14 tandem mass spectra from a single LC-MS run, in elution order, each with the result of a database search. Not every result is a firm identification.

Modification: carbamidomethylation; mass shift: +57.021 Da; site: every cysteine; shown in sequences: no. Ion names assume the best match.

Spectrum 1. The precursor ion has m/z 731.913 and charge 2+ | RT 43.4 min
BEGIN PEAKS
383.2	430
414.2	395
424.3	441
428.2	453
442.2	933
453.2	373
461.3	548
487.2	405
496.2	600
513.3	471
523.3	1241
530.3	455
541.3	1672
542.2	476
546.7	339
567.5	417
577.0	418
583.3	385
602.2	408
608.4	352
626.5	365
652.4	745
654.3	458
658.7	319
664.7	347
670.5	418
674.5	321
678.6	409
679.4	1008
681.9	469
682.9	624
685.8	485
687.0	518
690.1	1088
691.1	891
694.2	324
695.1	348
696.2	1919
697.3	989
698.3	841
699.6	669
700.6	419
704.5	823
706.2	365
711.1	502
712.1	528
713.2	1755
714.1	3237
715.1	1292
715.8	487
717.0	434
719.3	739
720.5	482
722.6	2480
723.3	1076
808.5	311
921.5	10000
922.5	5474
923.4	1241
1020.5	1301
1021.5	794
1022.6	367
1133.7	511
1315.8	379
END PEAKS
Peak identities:
496.2: y(4)
583.3: y(5)
654.3: y(6)
921.5: y(9)
461.3: y(9)++
1020.5: y(10)
1133.7: y(11)
652.4: y(13)++
696.2: y(14)++
442.2: b(5)
541.3: b(6)
808.5: b(9)
424.3: b(5)-H2O
523.3: b(6)-H2O
414.2: a(5)
513.3: a(6)
722.6: precursor-H2O++
723.3: precursor-NH3++
542.2: b(6) M+1
922.5: y(9) M+1
1021.5: y(10) M+1
Best hit: ASGLLVPGLASHSPR as its M+1 isotope
Confidence: secure, 99%
Cleavages seen: 8 of 14

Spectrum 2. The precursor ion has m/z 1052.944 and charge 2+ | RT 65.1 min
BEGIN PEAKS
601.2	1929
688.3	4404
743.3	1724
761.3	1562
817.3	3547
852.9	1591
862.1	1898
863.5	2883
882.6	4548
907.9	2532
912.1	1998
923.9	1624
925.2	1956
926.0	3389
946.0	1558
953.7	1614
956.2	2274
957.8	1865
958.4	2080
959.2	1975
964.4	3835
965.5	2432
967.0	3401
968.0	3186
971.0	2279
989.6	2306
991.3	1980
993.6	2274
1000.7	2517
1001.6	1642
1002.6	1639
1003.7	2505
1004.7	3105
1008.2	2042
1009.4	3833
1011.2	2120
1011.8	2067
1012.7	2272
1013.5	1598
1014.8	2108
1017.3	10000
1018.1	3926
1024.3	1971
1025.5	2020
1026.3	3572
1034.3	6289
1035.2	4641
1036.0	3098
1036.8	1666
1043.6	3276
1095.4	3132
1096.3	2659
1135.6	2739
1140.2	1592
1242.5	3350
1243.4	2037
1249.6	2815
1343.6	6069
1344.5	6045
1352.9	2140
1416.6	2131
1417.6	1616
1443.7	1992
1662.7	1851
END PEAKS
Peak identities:
601.2: y(5)
688.3: y(6)
817.3: y(7)
964.4: y(8)
1095.4: y(9)
1242.5: y(10)
1343.6: y(11)
1017.3: y(18)++
761.3: b(8)
1009.4: b(10)
1416.6: b(13)
743.3: b(8)-H2O
991.3: b(10)-H2O
1043.6: precursor-H2O++
965.5: y(8) M+1
1096.3: y(9) M+1
1243.4: y(10) M+1
1344.5: y(11) M+1
1417.6: b(13) M+1
Best hit: ADDGSDTVTFMFESPNQDK as its M+1 isotope
Confidence: secure, 99%
Cleavages seen: 8 of 18

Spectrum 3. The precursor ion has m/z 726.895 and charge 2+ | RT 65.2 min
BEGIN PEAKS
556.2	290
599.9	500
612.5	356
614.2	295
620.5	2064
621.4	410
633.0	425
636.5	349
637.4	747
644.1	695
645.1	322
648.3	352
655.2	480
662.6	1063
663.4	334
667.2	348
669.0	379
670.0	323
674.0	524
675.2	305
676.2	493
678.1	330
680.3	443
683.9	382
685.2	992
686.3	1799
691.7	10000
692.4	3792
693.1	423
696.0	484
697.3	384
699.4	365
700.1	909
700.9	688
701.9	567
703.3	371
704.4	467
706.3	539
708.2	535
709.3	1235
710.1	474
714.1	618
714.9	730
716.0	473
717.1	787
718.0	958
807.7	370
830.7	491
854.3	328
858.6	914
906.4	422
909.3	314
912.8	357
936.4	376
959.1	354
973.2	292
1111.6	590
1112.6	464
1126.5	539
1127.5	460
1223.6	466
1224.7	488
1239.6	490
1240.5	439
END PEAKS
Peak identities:
662.6: y(6)
906.4: y(8)
1126.5: y(10)
1239.6: y(11)
620.5: y(11)++
1127.5: y(10) M+1
1240.5: y(11) M+1
Best hit: IVIGYDEGTIMIK as its M+1 isotope
Confidence: uncertain, 45%
Other possibilities: anything else (uncertain, 55%)

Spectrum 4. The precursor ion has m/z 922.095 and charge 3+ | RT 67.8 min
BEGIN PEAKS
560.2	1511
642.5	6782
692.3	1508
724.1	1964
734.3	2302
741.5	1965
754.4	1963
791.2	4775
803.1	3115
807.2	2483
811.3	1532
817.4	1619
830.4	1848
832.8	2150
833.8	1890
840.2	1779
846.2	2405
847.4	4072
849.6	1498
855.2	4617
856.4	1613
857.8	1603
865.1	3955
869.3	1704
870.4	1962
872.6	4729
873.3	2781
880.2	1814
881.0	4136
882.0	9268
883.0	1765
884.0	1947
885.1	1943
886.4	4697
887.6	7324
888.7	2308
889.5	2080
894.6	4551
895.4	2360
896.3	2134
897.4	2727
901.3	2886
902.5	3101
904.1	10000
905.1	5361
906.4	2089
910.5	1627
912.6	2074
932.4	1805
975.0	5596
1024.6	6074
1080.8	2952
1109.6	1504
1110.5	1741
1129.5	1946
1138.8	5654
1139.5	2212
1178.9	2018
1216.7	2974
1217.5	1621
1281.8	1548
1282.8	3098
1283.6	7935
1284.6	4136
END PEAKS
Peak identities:
803.1: y(15)++
882.0: y(17)++
975.0: y(19)++
1024.6: y(20)++
1138.8: y(22)++
902.5: b(9)
855.2: b(17)++ or y(25)+++
1216.7: b(13) or y(24)++
Best hit: SLMGVDIVSVASGCTACHCVALGADGR as its M+1 isotope
Confidence: probable, 90%
Cleavages seen: 6 of 26

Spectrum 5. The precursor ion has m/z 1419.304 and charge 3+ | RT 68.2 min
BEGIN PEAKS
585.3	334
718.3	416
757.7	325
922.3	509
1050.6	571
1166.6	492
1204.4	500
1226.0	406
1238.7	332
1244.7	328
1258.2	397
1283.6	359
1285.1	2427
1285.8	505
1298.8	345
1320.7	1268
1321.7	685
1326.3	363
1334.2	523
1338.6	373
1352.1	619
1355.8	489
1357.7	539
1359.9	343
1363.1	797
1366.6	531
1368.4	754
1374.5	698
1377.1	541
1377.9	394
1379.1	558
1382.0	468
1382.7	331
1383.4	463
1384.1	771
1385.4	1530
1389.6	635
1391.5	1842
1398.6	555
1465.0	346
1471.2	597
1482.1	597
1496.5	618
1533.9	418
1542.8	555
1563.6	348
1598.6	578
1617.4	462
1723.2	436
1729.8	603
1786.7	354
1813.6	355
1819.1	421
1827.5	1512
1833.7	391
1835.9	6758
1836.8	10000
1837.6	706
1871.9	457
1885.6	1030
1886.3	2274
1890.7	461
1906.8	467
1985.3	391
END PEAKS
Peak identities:
1338.6: y(11)
1050.6: y(18)++
1285.1: y(23)++
1385.4: y(25)++
1835.9: y(34)++
1885.6: y(35)++
585.3: b(6)
1352.1: b(27)++
1836.8: b(19)-H2O
1320.7: y(24)++ or y(11)-H2O
Best hit: VLSSVVPETSTTDVAEAPAADDDDDSDVDLFGEETEEEKK as its M+1 isotope
Confidence: probable, 90%
Cleavages seen: 7 of 39

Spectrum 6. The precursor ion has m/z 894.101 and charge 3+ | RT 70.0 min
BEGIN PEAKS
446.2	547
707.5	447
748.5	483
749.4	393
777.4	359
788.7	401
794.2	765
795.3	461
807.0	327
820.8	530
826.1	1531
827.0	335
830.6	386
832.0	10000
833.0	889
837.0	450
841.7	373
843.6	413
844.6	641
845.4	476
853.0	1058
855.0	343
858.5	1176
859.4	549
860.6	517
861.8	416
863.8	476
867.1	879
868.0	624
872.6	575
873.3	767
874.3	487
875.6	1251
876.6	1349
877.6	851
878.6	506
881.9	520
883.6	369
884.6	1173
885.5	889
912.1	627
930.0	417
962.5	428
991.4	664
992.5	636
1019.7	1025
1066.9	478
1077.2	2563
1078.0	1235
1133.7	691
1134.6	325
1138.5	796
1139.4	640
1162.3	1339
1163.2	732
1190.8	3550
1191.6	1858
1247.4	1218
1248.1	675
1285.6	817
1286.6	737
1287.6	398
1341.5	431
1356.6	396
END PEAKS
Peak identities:
872.6: y(7)
1356.6: y(12)
707.5: y(13)++
830.6: y(15)++
912.1: y(16)++
962.5: y(17)++
1019.7: y(18)++
1077.2: y(19)++
1133.7: y(20)++
1162.3: y(21)++
1190.8: y(22)++
1247.4: y(23)++
832.0: y(23)+++
1138.5: b(22)++
Best hit: SVLGGLDNTYFVGNAPMAHMVTEQK as its M+1 isotope
Confidence: secure, 98%
Cleavages seen: 13 of 24

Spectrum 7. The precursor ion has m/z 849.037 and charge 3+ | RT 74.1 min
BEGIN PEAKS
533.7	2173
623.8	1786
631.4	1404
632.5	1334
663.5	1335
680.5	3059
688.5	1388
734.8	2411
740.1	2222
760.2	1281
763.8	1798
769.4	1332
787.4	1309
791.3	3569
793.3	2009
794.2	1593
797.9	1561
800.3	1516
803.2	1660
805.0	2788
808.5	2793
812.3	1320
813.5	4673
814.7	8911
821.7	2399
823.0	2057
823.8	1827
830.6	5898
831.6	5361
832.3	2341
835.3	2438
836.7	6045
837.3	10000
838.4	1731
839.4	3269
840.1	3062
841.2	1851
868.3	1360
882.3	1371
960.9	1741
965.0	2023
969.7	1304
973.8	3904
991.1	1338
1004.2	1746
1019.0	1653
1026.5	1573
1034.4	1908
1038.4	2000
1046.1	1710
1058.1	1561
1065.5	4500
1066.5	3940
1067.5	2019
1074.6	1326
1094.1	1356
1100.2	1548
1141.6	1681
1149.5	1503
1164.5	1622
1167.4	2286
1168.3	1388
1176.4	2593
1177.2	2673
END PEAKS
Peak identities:
791.3: y(9)
1167.4: y(12)
812.3: y(16)++
1100.2: y(21)++
1034.4: b(9)
740.1: b(13)++
680.5: b(12)-H2O++
1168.3: y(12) M+1
Best hit: QCGELFEGLETLTDCGGGDGTTAR as its M+1 isotope
Confidence: uncertain, 60%
Other possibilities: anything else (uncertain, 40%)

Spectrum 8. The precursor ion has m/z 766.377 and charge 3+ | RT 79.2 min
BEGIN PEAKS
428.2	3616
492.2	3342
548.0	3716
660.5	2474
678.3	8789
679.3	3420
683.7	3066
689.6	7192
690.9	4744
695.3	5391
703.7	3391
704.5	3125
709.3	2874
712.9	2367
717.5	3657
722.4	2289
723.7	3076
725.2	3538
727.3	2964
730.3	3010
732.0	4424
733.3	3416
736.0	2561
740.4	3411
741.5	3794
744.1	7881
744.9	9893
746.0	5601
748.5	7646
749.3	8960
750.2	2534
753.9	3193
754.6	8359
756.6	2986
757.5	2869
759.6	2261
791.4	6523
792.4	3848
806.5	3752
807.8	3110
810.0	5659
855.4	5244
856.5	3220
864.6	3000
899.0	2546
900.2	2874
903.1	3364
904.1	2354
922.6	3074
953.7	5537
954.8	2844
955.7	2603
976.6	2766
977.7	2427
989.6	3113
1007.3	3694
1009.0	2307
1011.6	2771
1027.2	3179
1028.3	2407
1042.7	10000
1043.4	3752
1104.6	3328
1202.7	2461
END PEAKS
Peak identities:
492.2: y(4)
678.3: y(5)
791.4: y(6)
749.3: y(12)++
855.4: y(14)++
1042.7: y(17)++
660.5: b(11)++
810.0: b(14)++
903.1: b(15)++
953.7: b(16)++
1009.0: b(17)-H2O++
679.3: y(5) M+1
792.4: y(6) M+1
Best hit: LVPYNPDYLDESVLWTESR as its M+1 isotope
Confidence: probable, 90%
Cleavages seen: 8 of 18

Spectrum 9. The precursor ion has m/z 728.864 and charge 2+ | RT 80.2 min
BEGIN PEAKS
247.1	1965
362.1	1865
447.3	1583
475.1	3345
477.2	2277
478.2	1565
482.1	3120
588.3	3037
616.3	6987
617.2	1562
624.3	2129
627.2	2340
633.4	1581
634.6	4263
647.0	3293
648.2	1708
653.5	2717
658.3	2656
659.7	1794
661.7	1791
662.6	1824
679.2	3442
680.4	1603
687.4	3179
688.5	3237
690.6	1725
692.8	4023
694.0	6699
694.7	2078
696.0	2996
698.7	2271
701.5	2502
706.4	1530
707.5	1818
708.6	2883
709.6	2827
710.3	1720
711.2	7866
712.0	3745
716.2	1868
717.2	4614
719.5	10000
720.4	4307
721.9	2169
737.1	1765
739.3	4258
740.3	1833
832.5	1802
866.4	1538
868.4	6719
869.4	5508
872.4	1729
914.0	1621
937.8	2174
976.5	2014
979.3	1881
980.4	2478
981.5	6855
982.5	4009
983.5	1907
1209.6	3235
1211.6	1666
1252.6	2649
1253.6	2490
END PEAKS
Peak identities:
477.2: y(4)
624.3: y(5)
739.3: y(6)
868.4: y(7)
981.5: y(8)
1209.6: y(10)
247.1: b(2)
362.1: b(3)
475.1: b(4)
588.3: b(5)
832.5: b(7)
979.3: b(8)
1252.6: b(10)
447.3: a(4)
719.5: precursor-H2O++
740.3: y(6) M+1
982.5: y(8) M+1
1253.6: b(10) M+1
Best hit: VFDIIEDFCIGK as its M+1 isotope
Confidence: secure, 99%
Cleavages seen: 8 of 11

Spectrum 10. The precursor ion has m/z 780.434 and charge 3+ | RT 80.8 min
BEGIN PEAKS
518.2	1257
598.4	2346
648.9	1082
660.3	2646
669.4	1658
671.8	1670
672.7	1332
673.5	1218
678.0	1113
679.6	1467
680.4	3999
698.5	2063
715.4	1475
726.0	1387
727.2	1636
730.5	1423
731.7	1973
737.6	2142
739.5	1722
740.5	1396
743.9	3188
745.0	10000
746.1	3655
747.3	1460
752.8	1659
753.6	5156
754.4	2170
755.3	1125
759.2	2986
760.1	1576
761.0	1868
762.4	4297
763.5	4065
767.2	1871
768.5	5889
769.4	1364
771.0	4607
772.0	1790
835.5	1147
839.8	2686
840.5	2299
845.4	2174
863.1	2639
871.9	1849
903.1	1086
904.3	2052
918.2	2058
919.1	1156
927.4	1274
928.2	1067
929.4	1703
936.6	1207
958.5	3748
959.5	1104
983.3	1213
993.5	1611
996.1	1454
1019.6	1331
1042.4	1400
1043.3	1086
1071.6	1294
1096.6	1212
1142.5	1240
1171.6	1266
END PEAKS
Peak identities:
598.4: y(6)
669.4: y(7)
768.5: y(8)
936.6: y(10)
993.5: y(11)
648.9: y(14)++
698.5: y(15)++
918.2: y(20)++
660.3: b(7)
1042.4: b(11)
835.5: b(18)++
1096.6: b(24)++
769.4: y(8) M+1
1043.3: b(11) M+1
Best hit: SFVAVGVDPAVM[Oxidation]GVGPAVAIPAAVK as its M+1 isotope
Confidence: probable, 90%
Cleavages seen: 10 of 24

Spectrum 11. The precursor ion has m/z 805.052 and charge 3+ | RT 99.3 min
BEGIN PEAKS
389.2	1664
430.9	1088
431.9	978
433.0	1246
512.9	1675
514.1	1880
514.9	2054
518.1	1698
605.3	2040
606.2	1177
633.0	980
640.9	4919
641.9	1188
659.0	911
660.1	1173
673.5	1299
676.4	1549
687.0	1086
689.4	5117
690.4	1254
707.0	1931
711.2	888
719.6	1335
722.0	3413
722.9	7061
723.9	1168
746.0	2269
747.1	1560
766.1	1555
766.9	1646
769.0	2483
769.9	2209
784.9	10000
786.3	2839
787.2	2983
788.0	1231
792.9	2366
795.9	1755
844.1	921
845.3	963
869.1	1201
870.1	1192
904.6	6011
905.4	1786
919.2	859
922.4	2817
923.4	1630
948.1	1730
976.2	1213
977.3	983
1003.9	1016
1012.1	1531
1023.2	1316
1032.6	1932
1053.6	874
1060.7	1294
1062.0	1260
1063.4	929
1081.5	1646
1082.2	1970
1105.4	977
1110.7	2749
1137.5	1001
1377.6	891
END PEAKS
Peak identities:
389.2: y(3)
605.3: y(5)
676.4: y(6)
922.4: y(8)
1023.2: b(9)
633.0: b(11)++
1377.6: b(12)
689.4: b(12)++
746.0: b(13)++
869.1: b(15)++
904.6: b(16)++
948.1: b(17)++
1110.7: b(20)-H2O++
518.1: y(4) or y(9)++
923.4: y(8) M+1
Best hit: CLVDGADEYLQLLDMASETIR as its M+1 isotope
Confidence: probable, 90%
Cleavages seen: 8 of 20

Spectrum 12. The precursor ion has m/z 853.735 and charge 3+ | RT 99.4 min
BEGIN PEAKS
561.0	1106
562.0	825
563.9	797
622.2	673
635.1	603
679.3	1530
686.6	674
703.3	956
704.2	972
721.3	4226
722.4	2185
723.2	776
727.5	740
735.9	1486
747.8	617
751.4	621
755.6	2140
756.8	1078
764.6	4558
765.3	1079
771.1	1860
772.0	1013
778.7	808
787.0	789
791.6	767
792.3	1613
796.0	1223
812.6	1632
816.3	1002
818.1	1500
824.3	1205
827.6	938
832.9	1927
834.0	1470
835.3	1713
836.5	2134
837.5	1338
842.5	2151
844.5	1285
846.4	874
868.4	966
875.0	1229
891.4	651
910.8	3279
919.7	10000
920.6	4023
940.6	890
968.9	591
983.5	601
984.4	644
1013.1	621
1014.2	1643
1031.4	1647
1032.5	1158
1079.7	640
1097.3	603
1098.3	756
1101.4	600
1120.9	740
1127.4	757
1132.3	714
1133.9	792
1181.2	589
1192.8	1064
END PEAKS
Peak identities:
679.3: y(5)
792.3: y(6)
735.9: y(12)++
764.6: y(13)++
846.4: y(14)++
919.7: y(15)++
968.9: y(16)++
622.2: b(5)
721.3: b(6)
868.4: b(7)
1031.4: b(8)
940.6: b(16)++
1192.8: b(20)++
703.3: b(6)-H2O
704.2: b(6)-NH3
875.0: b(15)-H2O++
722.4: b(6) M+1
1032.5: b(8) M+1
Best hit: YNEQSVFYGPFEGTFLEDFIR as its M+1 isotope
Confidence: probable, 90%
Cleavages seen: 8 of 20

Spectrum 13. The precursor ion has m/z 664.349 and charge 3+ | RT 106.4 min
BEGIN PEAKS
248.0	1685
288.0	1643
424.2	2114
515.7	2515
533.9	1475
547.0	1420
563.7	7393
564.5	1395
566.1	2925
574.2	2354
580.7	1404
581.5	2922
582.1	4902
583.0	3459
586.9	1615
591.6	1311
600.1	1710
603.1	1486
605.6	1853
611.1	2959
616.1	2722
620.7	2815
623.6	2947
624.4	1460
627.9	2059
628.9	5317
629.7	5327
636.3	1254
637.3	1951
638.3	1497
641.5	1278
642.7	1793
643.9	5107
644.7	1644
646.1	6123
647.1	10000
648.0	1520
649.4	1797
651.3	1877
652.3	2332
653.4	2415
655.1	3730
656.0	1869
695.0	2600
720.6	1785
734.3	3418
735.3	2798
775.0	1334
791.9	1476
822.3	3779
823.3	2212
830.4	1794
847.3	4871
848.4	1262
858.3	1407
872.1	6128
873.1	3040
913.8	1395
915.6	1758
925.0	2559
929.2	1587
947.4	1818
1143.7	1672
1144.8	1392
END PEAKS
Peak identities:
248.0: y(2)
574.2: y(5)
734.3: y(6)
847.3: y(7)
775.0: y(13)++
830.4: b(8)
1143.7: b(11)
628.9: b(12)++
822.3: b(15)++
872.1: b(16)++
424.2: b(5)-H2O or y(7)++
848.4: y(7) M+1
1144.8: b(11) M+1
Best hit: AAADLECVLTVICNLVTK as its M+1 isotope
Confidence: favoured, 75%
Other possibilities: anything else (outside chance, 25%)

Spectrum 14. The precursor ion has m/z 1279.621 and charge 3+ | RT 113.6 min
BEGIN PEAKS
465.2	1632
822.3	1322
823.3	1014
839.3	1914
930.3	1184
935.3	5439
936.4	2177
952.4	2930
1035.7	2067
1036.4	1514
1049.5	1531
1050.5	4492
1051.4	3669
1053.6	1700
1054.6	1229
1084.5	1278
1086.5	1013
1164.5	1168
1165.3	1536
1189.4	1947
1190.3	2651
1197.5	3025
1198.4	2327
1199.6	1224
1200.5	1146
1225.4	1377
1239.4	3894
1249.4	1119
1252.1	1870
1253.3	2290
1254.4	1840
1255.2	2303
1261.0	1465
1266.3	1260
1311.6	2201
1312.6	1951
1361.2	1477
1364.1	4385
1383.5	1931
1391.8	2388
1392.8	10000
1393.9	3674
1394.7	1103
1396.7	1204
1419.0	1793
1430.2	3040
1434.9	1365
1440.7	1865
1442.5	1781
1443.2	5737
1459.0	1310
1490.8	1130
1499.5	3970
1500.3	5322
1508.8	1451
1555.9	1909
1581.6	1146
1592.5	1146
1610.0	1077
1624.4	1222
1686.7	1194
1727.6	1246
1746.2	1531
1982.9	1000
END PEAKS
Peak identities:
465.2: y(4)
935.3: y(8)
1050.5: y(9)
1197.5: y(10)
1311.6: y(11)
1440.7: y(12)
1049.5: y(18)++
1164.5: y(20)++
1499.5: y(27)++
1555.9: y(28)++
839.3: b(8)
952.4: b(9)
1053.6: b(10)
1508.8: b(15)
1610.0: b(16)
1686.7: b(31)++
822.3: b(8)-NH3
1442.5: y(26)++ or b(27)-H2O++
936.4: y(8) M+1
1051.4: y(9) M+1
1054.6: b(10) M+1
1198.4: y(10) M+1
1312.6: y(11) M+1
Best hit: ANLQDLAILTGGEVITEELGMNLENFDPEMLGTCK as its M+1 isotope
Confidence: probable, 85%
Other possibilities: anything else (outside chance, 15%)
Cleavages seen: 13 of 34

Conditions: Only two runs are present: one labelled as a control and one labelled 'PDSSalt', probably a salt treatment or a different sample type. Proteins were cut into peptides with trypsin. The technique used to fragment the peptides was CID. Fragments were measured at unit resolution, so match them within 0.5 m/z.